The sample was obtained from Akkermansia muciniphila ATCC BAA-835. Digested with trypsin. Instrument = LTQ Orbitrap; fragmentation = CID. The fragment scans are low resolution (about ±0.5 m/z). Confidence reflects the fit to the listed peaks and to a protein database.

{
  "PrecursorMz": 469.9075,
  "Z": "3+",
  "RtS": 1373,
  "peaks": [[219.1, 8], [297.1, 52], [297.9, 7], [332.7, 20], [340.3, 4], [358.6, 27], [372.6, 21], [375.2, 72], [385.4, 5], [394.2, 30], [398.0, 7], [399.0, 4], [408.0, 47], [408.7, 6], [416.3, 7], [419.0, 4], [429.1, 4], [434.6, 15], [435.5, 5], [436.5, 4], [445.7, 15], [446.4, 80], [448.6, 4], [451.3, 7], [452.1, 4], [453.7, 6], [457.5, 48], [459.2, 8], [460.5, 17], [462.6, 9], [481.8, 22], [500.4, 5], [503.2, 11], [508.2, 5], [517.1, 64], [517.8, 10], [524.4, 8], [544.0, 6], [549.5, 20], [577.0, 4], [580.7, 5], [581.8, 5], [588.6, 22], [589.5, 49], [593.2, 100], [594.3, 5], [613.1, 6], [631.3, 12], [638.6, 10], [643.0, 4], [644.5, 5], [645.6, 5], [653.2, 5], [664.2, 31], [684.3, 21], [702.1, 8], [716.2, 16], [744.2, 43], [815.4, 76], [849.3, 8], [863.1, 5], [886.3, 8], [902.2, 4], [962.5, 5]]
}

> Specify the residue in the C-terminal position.
Lysine, K.

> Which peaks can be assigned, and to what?
y4+ at 375.2; y5+ at 446.4; y6+ at 593.2; y6++ at 297.1; y7+ at 664.2; y7++ at 332.7; y9++ at 453.7; y11++ at 589.5; y12++ at 638.6; b6+ at 744.2; b6++ at 372.6; b7+ at 815.4; b7++ at 408.0; b8+ at 962.5; b8++ at 481.8; b9++ at 517.1; b5+ or b12++ at 631.3; y6+ M+1 at 594.3

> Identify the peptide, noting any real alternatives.
MVRDELAFAGNGK - 0.99

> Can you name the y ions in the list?
y4, y5, y6, y7, y9, y11 and y12.

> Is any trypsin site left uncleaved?
Yes, 1; the enzyme did not cut after R3.